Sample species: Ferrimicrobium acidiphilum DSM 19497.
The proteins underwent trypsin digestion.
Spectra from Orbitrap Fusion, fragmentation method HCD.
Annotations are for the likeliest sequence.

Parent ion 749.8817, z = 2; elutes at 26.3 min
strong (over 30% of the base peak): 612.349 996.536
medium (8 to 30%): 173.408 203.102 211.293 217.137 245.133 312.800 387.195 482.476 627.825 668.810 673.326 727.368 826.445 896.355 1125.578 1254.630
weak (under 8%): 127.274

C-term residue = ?
Arginine (R)

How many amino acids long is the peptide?
A total of 13 residues.

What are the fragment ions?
{"612.349": "y5", "996.536": "y9", "1254.630": "y11", "727.368": "y6", "217.137": "a2", "627.825": "y11++", "826.445": "y7", "673.326": "b6", "387.195": "y3", "1125.578": "y10", "245.133": "b2"}

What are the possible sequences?
* MIEEGLVDPKPDR | secure